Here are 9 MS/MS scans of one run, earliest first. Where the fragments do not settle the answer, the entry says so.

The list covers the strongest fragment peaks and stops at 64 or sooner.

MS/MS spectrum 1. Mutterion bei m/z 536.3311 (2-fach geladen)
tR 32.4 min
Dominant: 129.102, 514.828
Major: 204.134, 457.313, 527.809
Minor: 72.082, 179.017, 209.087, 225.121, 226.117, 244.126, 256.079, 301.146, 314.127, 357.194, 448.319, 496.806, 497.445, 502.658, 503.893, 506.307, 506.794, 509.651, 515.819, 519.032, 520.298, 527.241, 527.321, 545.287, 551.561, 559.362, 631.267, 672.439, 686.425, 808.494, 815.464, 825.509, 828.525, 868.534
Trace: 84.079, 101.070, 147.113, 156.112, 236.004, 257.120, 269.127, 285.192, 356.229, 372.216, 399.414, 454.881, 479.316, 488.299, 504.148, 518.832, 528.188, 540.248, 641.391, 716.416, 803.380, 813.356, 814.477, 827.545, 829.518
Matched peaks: 147.113 (y1 +K) | 204.134 (y2 +G) | 559.362 (y5 +K[+43.0058]AI) | 672.439 (y6 +I) | 828.525 (y8 +GV) | 244.126 (b2 +DK) | 301.146 (b3 +G) | 868.534 (b8) | 129.102 (y1-H2O) | 226.117 (b2-H2O) | 527.321 (parent-H2O++) | 527.809 (parent-NH3++) | 285.192 (int(KGV)) | 356.229 (int(IK[+43.0058]A)) | 72.082 (imm. V)
Best candidate: DKGVIK[+43.0058]AIGK
Posterior probability: 0.85
Share of listed intensity explained: 35%
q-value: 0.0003
Protein: HEAT repeat domain-containing protein (HFX_1018, I3R3C6)
Position in protein: 273-282
Neutral mass: 1070.648 Da
Order taken from the database: D1-K2, K6-I8

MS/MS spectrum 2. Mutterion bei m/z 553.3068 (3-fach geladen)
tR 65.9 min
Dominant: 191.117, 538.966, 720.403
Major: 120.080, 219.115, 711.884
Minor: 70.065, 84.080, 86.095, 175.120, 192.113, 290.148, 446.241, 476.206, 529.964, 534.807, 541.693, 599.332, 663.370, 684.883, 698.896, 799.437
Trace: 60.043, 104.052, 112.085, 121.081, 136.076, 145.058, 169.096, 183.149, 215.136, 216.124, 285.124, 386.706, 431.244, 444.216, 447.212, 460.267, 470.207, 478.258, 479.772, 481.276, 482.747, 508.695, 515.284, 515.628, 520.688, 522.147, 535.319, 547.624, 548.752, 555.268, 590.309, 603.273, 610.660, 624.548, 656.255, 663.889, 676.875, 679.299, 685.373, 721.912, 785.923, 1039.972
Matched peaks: 175.120 (y1 +R) | 476.206 (y4 +GED) | 799.437 (y7 +PLI) | 534.807 (y9++ +LR) | 599.332 (y10++ +E) | 720.403 (y12++ +AK[+43.0058]) | 219.115 (b2 +AF) | 290.148 (b3 +A) | 535.319 (b9++) | 684.883 (b12++ +IGE) | 711.884 (y12-NH3++) | 444.216 (b4-NH3) | 685.373 (b6-H2O) | 191.117 (a2) | 547.624 (parent-NH3+++) | 70.065 (imm. P) | 86.095 (imm. L/I) | 112.085 (imm. R-NH3) | 120.080 (imm. F)
Best candidate: AFAK[+43.0058]ELRPLIGEDR
Posterior probability: 0.90
Share of listed intensity explained: 57%
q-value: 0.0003
Protein: Glutamate dehydrogenase (gdhA1, I3R4R5)
Position in protein: 127-140
Neutral mass: 1656.899 Da
Order taken from the database: A1-F2, L6-R7, P8-L9, G11-E12

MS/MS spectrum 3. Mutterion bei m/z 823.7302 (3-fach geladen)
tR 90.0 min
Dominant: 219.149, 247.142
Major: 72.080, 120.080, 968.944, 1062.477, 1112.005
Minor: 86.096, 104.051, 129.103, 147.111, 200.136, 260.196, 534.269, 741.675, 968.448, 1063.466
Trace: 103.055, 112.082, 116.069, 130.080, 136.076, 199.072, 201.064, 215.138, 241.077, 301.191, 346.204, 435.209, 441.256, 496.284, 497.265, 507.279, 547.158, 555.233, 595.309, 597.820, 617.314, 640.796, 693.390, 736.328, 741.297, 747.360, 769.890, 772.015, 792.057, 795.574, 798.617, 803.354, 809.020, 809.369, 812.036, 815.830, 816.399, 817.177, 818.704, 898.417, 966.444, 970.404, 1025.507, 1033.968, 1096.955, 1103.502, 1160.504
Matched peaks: 147.111 (y1 +K) | 260.196 (y2 +I) | 693.390 (y6) | 816.399 (y15++) | 968.448 (y18++ +GSC[+57.0215]) | 1033.968 (y19++ +M) | 1062.477 (y20++ +G) | 1112.005 (y21++ +V) | 741.675 (y21+++) | 247.142 (b2 +FV) | 346.204 (b3 +V) | 534.269 (b5 +GM) | 129.103 (y1-H2O) | 1103.502 (y21-NH3++) | 219.149 (a2) | 215.138 (int(TI)) | 72.080 (imm. V) | 86.096 (imm. L/I) | 104.051 (imm. M) | 120.080 (imm. F) | 136.076 (imm. Y) | 968.944 (y18++ isotope)
Best candidate: FVVGMGSC[+57.0215]TISGGPFQEGYNVIK with a sodium ion in place of a proton (+21.982 Da) (unlocalised)
Posterior probability: 0.40
Neutral mass: 2468.169 Da

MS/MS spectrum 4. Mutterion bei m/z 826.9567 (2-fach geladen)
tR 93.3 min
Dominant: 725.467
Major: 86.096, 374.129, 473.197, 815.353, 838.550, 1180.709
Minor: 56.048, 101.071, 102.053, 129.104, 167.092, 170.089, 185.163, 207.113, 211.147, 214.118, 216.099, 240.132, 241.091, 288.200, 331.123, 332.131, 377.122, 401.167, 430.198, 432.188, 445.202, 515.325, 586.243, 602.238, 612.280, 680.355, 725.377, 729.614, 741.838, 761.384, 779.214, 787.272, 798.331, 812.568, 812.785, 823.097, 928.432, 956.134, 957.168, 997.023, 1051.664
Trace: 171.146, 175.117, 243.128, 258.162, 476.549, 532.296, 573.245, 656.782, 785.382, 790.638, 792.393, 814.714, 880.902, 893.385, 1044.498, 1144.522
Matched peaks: 175.117 (y1 +R) | 288.200 (y2 +L) | 515.325 (y4 +QV) | 725.467 (y6 +PI) | 838.550 (y7 +I) | 1051.664 (y9 +NV) | 1180.709 (y10 +E) | 374.129 (b3 +[+43.0058]-SQD) | 473.197 (b4 +V) | 602.238 (b5 +E) | 815.353 (b7 +NV) | 928.432 (b8 +I) | 241.091 (b2-H2O) | 798.331 (b7-NH3) | 445.202 (a4) | 214.118 (int(NV)) | 86.096 (imm. L/I) | 101.071 (imm. Q) | 102.053 (imm. E)
Best candidate: [+43.0058]-SQDVENVIPIQVLR
Posterior probability: 0.90
Share of listed intensity explained: 52%
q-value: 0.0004
Protein: Cytochrome B (petA, I3R7V4)
Position in protein: 188-201
Neutral mass: 1651.899 Da
Order taken from the database: S1-D3, N6-V7, P9-I10, Q11-V12

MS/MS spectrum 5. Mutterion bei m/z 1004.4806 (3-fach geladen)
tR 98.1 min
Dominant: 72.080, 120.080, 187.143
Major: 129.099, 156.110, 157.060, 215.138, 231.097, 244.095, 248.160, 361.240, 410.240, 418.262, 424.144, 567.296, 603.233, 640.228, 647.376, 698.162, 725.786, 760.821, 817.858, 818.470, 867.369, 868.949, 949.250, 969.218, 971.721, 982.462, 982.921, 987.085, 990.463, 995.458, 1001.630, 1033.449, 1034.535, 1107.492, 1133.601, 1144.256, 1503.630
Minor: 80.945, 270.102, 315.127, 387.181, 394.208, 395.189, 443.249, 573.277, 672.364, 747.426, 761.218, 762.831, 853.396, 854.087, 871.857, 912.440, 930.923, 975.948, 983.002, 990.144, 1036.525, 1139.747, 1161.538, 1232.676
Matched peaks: 248.160 (y2 +TK) | 361.240 (y3 +I) | 418.262 (y4 +G) | 747.426 (y7 +TDL) | 818.470 (y8 +A) | 1034.535 (y10 +SE) | 1133.601 (y11 +V) | 567.296 (y11++) | 1232.676 (y12 +V) | 72.080 (imm. V)
Best candidate: SMLSGEESEQGANEAIGSVVSEATDLGITK at M+2
Posterior probability: 0.40
Alternatives: SMLSGEESEQGAN[+0.9840]EAIGSVVSEATDLGITK at M+1 (confidence 0.35); SMLSGEESEQ[+0.9840]GANEAIGSVVSEATDLGITK at M+1 (confidence 0.15)
Deamidation and a 13C precursor both add about 1 Da.
Protein: Stress response protein (usp, I3RBA8)
Position in protein: 197-226
Neutral mass: 3010.420 Da (M+2 peak)

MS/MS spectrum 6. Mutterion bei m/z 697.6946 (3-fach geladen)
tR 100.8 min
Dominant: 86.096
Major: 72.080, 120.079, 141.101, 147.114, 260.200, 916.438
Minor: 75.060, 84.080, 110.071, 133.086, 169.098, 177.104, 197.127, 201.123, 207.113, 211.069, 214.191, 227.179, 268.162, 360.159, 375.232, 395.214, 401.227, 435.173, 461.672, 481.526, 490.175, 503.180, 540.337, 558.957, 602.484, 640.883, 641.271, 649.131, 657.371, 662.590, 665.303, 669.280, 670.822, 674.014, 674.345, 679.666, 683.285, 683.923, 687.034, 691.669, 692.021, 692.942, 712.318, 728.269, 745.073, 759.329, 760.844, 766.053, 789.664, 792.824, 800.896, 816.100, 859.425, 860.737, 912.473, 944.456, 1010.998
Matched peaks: none made
Best candidate: none found
Neutral mass: 2090.062 Da

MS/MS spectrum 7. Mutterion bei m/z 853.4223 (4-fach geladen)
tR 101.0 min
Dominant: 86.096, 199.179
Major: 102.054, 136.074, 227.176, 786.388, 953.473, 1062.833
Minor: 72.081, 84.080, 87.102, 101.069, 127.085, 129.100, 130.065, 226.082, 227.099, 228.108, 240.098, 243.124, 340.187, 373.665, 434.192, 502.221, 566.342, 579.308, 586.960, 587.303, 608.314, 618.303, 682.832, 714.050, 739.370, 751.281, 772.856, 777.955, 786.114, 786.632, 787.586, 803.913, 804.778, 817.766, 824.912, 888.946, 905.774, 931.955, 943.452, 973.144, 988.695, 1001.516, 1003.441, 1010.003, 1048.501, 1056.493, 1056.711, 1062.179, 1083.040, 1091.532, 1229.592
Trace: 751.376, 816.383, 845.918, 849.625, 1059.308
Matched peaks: 618.303 (y9++) | 682.832 (y10++ +E) | 739.370 (y11++ +L) | 824.912 (y12++ +K[+43.0058]) | 888.946 (y13++ +Q) | 953.473 (y14++ +E) | 1010.003 (y15++ +I) | 1091.532 (y16++ +Y) | 1062.179 (y24+++) | 227.176 (b2 +LL) | 1229.592 (b10) | 1001.516 (y15-NH3++) | 1083.040 (y16-NH3++) | 199.179 (a2) | 340.187 (int(LPE)) | 86.096 (imm. L/I) | 102.054 (imm. E) | 136.074 (imm. Y)
Best candidate: LLPELYENQEYIEQK[+43.0058]LEEQEREEIFR
Posterior probability: 0.40
Neutral mass: 3409.660 Da

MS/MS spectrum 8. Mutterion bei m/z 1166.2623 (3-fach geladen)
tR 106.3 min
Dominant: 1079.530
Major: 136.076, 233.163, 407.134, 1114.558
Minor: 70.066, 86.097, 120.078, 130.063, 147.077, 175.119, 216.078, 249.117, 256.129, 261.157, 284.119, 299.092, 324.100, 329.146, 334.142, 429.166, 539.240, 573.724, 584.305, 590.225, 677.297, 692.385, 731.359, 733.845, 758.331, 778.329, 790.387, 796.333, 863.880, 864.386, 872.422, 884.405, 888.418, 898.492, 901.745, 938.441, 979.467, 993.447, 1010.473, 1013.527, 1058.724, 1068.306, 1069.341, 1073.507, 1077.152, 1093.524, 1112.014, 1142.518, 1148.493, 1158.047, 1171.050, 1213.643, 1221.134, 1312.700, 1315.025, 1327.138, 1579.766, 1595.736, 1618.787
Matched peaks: 898.492 (y9) | 1013.527 (y10 +D) | 1114.558 (y11 +T) | 1213.643 (y12 +V) | 1312.700 (y13 +V) | 1221.134 (y23++) | 1327.138 (y25++ +PD) | 1618.787 (y31++) | 1079.530 (y31+++) | 261.157 (b2 +FI) | 233.163 (a2) | 256.129 (int(PGT)) | 70.066 (imm. P) | 86.097 (imm. L/I) | 120.078 (imm. F) | 136.076 (imm. Y)
Best candidate: FIPGTLTNPDYAGYIEPDVVVVTDPIGDAQAVK with a sodium ion in place of a proton (+21.982 Da); the site is not settled
Posterior probability: 0.40
Neutral mass: 3495.765 Da

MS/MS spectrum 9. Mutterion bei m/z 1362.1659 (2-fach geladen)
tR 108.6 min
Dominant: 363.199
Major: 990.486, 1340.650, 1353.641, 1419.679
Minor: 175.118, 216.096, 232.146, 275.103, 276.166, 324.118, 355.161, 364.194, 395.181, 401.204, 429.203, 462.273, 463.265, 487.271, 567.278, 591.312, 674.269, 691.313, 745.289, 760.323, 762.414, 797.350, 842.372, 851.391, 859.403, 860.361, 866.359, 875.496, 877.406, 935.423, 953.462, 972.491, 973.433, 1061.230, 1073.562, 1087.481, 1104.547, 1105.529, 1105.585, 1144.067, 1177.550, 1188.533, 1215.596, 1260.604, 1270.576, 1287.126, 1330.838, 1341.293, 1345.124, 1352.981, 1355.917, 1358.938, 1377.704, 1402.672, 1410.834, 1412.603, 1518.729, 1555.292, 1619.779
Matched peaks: 175.118 (y1 +R) | 276.166 (y2 +T) | 363.199 (y3 +S) | 462.273 (y4 +V) | 591.312 (y5 +E) | 762.414 (y6 +K[+43.0058]) | 875.496 (y7 +L) | 1419.679 (y11) | 1518.729 (y12 +V) | 429.203 (b4) | 691.313 (b6 +FD) | 877.406 (b8 +SV) | 990.486 (b9 +L) | 1104.547 (b10 +N) | 1619.779 (b14) | 1215.596 (y10-H2O) | 1402.672 (y11-NH3) | 674.269 (b6-NH3) | 760.323 (b7-H2O) | 859.403 (b8-H2O) | 860.361 (b8-NH3) | 972.491 (b9-H2O) | 1188.533 (b11-NH3) | 1353.641 (parent-NH3++)
Best candidate: VNNTFDSVLNTVWEDNLK[+43.0058]EVSTR
Posterior probability: 0.90
Share of listed intensity explained: 48%
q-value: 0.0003
Protein: A-type ATP synthase subunit E (atpE, I3R1C8)
Position in protein: 167-189
Neutral mass: 2722.317 Da
Order taken from the database: V1-T4, F5-D6, S7-V8, W13-E14, D15-N16

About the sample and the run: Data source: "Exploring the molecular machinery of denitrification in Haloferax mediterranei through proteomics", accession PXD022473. Source species: Haloferax mediterranei ATCC 33500. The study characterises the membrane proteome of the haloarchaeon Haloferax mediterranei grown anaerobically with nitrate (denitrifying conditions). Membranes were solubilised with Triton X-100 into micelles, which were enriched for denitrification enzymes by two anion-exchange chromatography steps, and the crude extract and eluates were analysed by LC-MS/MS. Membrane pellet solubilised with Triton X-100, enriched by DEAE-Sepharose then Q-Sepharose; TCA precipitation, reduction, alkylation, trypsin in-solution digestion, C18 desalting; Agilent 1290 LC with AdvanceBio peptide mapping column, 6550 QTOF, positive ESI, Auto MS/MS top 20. Sample conditions: strain: R-4 (ATCC 33500); material: membrane fraction (detergent micelles); genotype: wild type; treatment: anaerobic with 50 mM nitrate (denitrifying); time: 6 days anaerobic incubation; medium: 20% salt water with 0.5% yeast extract; extract: Triton X-100 solubilised membrane proteins; method: reversed-phase peptide LC, positive ESI QTOF, Auto MS/MS. Proteins were cut into peptides with trypsin. Fragmentation by CID.